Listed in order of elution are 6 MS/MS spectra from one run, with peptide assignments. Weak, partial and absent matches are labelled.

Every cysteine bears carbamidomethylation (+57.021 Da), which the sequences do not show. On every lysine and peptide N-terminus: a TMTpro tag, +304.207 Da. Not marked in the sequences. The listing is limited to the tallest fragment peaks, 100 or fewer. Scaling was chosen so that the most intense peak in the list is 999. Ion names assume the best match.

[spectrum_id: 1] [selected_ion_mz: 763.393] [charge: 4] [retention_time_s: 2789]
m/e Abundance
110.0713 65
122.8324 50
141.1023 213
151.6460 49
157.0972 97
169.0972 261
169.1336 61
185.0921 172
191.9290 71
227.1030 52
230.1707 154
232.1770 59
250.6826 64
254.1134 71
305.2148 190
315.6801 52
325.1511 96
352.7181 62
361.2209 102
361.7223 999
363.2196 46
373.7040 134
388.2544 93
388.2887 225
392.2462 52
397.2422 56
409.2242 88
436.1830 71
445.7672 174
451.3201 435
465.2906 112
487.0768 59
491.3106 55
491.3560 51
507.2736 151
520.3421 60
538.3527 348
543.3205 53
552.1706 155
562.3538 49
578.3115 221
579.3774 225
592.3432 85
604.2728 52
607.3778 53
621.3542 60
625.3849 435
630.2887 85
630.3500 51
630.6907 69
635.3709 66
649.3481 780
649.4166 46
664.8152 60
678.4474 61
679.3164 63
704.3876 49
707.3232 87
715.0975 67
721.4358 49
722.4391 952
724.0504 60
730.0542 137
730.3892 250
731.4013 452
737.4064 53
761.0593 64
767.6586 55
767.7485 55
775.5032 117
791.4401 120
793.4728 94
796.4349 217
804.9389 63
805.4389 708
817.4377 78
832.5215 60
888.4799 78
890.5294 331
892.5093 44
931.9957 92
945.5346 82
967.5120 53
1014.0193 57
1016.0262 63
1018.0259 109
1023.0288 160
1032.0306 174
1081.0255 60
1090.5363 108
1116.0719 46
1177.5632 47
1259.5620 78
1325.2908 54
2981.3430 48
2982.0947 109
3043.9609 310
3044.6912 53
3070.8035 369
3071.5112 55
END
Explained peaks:
y4++ 361.7223
y4 722.4391
b4 649.3481
b11++ 805.4389
y3 625.3849
y1 451.3201
y2 538.3527
y6 890.5294
internal-AP 169.0972
b3 578.3115
b11-H2O++ 796.4349
internal-AP-CO 141.1023
tag ion 305.2148
y6++ 445.7672
b16-H3PO4++ 1032.0306
internal-PS 185.0921
internal-PS(+79.97)SAE 552.1706
b2 507.2736
b9 1090.5363
internal-PS-CO 157.0972
y5 793.4728
b14-H3PO4++ 931.9957
b7 888.4799
b6 817.4377
internal-DSK 635.3709
y4-H2O++ 352.7181
b16++ 1081.0255
y2-H2O 520.3421
a4 621.3542
y5++ 397.2422
b15-H3PO4++ 967.5120
y3-H2O 607.3778
internal-EP 227.1030
b1 392.2462
b10 1177.5632
b18-H3PO4++ 1116.0719
Peptide call: SDAAPAASDSKPS(+79.97)SAEPAPSSK
Certainty: uncertain, 50%
Close rivals: SDAAPAASDSKPSS(+79.97)AEPAPSSK (uncertain, 45%)
Localization is not certain.
Species: Mus musculus; Observed mass: 3049.543 Da

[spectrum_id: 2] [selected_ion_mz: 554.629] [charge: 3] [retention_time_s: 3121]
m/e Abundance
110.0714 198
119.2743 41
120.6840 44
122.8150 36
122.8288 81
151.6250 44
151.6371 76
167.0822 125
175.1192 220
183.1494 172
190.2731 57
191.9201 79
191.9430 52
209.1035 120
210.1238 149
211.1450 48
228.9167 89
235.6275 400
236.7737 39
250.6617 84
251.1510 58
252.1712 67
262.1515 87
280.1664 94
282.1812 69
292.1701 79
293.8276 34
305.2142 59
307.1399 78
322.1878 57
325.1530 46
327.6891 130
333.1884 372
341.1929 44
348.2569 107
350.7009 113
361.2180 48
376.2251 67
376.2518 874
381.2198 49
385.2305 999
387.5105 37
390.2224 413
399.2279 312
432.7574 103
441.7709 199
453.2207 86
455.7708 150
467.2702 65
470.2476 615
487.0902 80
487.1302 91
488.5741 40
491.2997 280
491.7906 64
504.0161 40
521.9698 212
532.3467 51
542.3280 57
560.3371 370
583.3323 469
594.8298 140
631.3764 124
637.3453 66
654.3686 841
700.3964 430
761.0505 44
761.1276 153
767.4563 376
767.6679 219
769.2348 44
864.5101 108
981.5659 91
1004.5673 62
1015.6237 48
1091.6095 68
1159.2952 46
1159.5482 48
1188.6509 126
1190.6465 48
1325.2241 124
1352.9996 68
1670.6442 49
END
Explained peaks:
b1 376.2518
y6 654.3686
y4 470.2476
y5 583.3323
b5-H3PO4 700.3964
y4++ 235.6275
y7 767.4563
y3 333.1884
b3 560.3371
y1 175.1192
precursor-H3PO4+++ 521.9698
imm. H 110.0714
internal-PL-CO 183.1494
y12-H3PO4++ 594.8298
y6++ 327.6891
y12-H3PO4 1188.6509
b4 631.3764
internal-HA 209.1035
y8 864.5101
a1 348.2569
y8++ 432.7574
b8-H3PO4 981.5659
y2 262.1515
y4-NH3 453.2207
y5++ 292.1701
internal-PLA 282.1812
y6-NH3 637.3453
y9-H3PO4++ 467.2702
y10-H3PO4 1004.5673
tag ion 305.2142
internal-IH 251.1510
b3-H2O 542.3280
internal-AIH 322.1878
a3 532.3467
internal-PL 211.1450
Peptide call: APSAS(+79.97)PLAIHASR
Certainty: secure, 99%
Species: Mus musculus; Observed mass: 1660.865 Da

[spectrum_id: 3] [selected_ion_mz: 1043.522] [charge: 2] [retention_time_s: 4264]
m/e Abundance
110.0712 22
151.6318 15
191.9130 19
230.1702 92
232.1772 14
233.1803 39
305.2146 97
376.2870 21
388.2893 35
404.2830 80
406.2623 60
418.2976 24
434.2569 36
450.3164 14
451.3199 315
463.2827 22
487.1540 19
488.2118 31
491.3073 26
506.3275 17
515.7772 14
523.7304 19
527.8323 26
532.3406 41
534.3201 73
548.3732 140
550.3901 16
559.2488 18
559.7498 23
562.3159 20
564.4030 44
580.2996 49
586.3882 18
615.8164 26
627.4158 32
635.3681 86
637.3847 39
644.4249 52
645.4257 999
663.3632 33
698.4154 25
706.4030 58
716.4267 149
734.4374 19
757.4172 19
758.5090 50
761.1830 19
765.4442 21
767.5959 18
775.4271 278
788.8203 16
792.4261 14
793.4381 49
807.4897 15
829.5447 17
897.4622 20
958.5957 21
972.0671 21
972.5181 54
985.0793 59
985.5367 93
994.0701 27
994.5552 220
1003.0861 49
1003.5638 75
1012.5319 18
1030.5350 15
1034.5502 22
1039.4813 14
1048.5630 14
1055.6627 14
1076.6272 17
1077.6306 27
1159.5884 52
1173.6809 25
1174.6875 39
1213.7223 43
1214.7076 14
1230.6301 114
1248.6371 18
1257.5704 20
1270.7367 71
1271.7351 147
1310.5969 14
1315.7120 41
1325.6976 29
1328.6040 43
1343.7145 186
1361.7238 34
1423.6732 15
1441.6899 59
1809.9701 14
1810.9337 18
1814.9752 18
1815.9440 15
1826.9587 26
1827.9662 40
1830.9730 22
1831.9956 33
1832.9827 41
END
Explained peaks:
y1 451.3199
tag ion 305.2146
a3 635.3681
a2 534.3201
a1 406.2623
y2 564.4030
b1 434.2569
b3 663.3632
y10-H3PO4 1325.6976
b2 562.3159
b5 897.4622
y4 807.4897
y10 1423.6732
b4-H2O 792.4261
Peptide call: EQTFSGGTS(+79.97)QDIK
Certainty: uncertain, 60%
Close rivals: EQTFSGGT(+79.97)SQDIK (outside chance, 25%); other (outside chance, 15%)
Localization is not certain.
Species: Mus musculus; Observed mass: 2085.029 Da

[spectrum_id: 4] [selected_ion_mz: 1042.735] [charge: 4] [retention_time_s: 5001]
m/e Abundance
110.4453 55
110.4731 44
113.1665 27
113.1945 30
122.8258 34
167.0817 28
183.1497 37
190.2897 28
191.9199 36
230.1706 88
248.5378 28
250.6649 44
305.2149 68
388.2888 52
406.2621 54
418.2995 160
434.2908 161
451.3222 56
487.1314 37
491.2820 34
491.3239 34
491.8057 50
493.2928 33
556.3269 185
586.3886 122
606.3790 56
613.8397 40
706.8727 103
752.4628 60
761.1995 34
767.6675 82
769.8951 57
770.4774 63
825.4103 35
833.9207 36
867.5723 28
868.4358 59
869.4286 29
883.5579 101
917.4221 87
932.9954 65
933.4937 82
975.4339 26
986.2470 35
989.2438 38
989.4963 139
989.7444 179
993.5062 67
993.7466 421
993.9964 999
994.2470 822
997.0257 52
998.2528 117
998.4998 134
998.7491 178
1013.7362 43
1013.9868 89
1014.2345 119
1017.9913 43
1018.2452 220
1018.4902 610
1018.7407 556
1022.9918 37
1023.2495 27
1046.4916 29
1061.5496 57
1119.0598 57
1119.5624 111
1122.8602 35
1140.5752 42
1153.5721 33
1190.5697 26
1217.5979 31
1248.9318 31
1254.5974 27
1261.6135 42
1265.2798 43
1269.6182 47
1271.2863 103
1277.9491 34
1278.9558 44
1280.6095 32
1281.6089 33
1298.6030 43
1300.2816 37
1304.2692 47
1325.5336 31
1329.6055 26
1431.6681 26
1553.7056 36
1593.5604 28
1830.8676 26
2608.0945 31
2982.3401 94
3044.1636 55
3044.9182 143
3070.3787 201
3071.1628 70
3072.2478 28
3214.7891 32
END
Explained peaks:
precursor-H3PO4++++ iso1 1018.4902
precursor-H3PO4++++ iso2 1018.7407
precursor-H3PO4++++ 1018.2452
y6++ 556.3269
y4++ 434.2908
b15++ iso1 1119.5624
y9++ 706.8727
y13-H3PO4++ 917.4221
b12++ iso1 933.4937
tag ion 305.2149
b12++ 932.9954
y11-H3PO4++ 769.8951
b14++ 1061.5496
b15++ 1119.0598
y1 451.3222
b3 606.3790
b1 406.2621
b13++ 997.0257
y5++ 491.8057
b10 1269.6182
b9 1140.5752
y7++ 613.8397
y12-H3PO4++ 833.9207
b16-H3PO4++ 1153.5721
b2 493.2928
b17-H3PO4++ 1217.5979
y4 867.5723
b19-H3PO4++ 1329.6055
Peptide call: TSIGSSSSEEYKQEDS(+79.97)QGS(+79.97)GEDEDFIRK
Certainty: secure, 99%
Species: Mus musculus; Observed mass: 4166.911 Da

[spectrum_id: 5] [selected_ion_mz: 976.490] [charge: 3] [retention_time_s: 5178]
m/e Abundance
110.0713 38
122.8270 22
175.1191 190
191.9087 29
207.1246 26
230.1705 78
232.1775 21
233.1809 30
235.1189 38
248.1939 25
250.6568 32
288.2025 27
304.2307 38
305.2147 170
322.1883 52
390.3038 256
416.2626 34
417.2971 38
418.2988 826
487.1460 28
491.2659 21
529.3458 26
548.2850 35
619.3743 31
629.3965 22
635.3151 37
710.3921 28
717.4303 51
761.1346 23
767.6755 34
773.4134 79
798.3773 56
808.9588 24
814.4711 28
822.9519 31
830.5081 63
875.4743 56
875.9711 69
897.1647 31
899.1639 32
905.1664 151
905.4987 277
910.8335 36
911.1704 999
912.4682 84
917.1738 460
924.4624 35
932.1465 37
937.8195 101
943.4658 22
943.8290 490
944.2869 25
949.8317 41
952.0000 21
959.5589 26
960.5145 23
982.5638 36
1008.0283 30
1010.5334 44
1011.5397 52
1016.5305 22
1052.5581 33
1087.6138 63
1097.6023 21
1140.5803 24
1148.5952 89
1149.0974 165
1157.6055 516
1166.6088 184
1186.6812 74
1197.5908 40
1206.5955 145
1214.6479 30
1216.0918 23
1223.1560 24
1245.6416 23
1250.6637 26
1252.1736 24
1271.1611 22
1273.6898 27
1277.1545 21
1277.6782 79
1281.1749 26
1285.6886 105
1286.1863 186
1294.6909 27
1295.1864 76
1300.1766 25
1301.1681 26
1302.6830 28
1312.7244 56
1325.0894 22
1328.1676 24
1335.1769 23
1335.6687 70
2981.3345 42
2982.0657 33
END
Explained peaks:
b1 418.2988
precursor-H3PO4+++ 943.8290
a1 390.3038
y1 175.1191
tag ion 305.2147
b9-H2O 1206.5955
y10 1186.6812
y11-H2O 1335.6687
y16-H3PO4++ iso1 875.9711
y9 1087.6138
y7 830.5081
y16-H3PO4++ 875.4743
y12-H3PO4 1312.7244
y6 717.4303
imm. H 110.0713
b7-H3PO4 982.5638
y16++ 924.4624
y3 416.2626
b11-H3PO4++ 710.3921
b5 814.4711
y2 288.2025
y4 529.3458
y8 959.5589
b3 629.3965
Peptide call: IPNANVS(+79.97)GSHRGS(+79.97)VQELSTIQIR
Certainty: secure, 98%
Species: Mus musculus; Observed mass: 2926.448 Da

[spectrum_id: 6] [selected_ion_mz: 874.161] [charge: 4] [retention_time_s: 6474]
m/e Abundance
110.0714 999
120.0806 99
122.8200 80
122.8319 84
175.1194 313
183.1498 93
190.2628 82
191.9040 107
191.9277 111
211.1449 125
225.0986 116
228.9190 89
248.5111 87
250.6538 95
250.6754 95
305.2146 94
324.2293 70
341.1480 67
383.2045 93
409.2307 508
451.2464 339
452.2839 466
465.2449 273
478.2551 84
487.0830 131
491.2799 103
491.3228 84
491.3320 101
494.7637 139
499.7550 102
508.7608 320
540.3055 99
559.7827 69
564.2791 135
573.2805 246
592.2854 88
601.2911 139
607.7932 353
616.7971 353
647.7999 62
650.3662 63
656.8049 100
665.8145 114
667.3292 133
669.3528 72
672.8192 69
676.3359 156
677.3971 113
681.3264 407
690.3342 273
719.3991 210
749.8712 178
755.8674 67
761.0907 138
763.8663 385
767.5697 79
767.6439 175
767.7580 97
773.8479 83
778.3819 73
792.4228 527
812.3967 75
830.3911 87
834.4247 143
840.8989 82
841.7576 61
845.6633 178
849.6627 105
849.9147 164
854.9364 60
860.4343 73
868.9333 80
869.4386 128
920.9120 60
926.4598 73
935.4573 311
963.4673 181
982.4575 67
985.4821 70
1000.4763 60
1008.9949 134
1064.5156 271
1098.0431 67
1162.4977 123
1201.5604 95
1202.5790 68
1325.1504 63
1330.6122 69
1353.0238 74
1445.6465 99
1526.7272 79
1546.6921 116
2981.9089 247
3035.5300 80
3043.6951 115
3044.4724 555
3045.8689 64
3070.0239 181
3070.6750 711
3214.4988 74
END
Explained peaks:
imm. H 110.0714
b4 792.4228
y3 409.2307
b1 452.2839
b9-H2O++ 681.3264
b10++ 763.8663
b8++ 616.7971
b8-H2O++ 607.7932
b6++ 508.7608
y1 175.1194
y16-H3PO4++ 935.4573
b9++ 690.3342
b5++ 465.2449
y9-H3PO4 1064.5156
b7++ 573.2805
y6-H3PO4 719.3991
y8-H3PO4 963.4673
precursor-H3PO4++++ iso1 849.9147
y7-H3PO4 834.4247
y10-H3PO4++ 601.2911
b7-H2O++ 564.2791
y17-H3PO4++ 1008.9949
b12++ iso1 869.4386
internal-PL 211.1449
y9 1162.4977
internal-HS 225.0986
y13-H3PO4 1546.6921
y11-H3PO4++ 665.8145
b3 677.3971
precursor-H3PO4++++ 849.6627
b6-H2O++ 499.7550
internal-PLLTD 540.3055
y12-H3PO4 1445.6465
imm. F 120.0806
y10-H3PO4 1201.5604
tag ion 305.2146
internal-PL-CO 183.1498
y14-H3PO4++ 830.3911
y4-H3PO4 478.2551
y13-H3PO4++ 773.8479
b12++ 868.9333
b10 1526.7272
b11++ 812.3967
internal-PLL 324.2293
y11-H3PO4 1330.6122
internal-PQD 341.1480
b16++ 1098.0431
Peptide call: FPQDHSESFFPLLTDEHTEDLQS(+79.97)PHR
Certainty: secure, 99%
Species: Mus musculus; Observed mass: 3492.615 Da

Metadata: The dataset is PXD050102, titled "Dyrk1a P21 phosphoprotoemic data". The sample under study is from Mus musculus. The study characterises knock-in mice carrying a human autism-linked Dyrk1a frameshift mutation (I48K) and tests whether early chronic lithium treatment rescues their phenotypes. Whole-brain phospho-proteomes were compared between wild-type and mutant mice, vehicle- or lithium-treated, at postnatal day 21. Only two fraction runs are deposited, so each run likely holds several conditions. The digest was prepared with trypsin. The instrument in this experiment was Orbitrap Fusion; ions were fragmented by HCD.